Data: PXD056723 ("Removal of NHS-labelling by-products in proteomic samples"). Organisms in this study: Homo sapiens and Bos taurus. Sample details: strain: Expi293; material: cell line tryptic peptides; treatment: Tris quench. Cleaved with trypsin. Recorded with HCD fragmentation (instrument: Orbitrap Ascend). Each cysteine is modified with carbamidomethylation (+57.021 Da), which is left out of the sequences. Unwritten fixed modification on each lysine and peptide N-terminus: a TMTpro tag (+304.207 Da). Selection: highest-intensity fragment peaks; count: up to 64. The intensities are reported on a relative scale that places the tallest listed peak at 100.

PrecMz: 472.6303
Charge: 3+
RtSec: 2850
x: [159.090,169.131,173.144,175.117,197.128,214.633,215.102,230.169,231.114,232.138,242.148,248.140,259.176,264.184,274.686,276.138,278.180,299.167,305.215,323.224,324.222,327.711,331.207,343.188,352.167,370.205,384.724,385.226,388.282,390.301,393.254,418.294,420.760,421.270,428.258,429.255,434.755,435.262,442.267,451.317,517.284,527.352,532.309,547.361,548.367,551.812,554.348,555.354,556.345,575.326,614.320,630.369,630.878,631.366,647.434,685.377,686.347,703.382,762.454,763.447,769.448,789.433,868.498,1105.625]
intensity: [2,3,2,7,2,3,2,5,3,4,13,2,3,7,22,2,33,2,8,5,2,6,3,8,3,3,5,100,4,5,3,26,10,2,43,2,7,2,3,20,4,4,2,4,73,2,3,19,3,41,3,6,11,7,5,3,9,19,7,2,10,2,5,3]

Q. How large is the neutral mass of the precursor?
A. Subtract 1.00728 from the m/z and multiply the result by 3: 1414.869 Da.

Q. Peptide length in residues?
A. Peptide length = 7 residues.

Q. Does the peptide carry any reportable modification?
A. No modifications to list.

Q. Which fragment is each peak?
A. y_1 +K 451.317, y_2 +P 548.367, y_2²⁺ 274.686, y_3 +V 647.434, y_3²⁺ 324.222, y_4 +D 762.454, b_1 +L 418.294, b_2 +H 555.354, b_2²⁺ 278.180, b_3²⁺ +V 327.711, b_4 +D 769.448, b_4²⁺ 385.226, b_5 +V 868.498, b_5²⁺ 434.755, a_1 390.301, a_2 527.352, internal VP-CO 169.131, internal VP 197.128, internal VD 215.102

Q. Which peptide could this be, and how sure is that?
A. LHVDVPK
Confidence in the match: 99%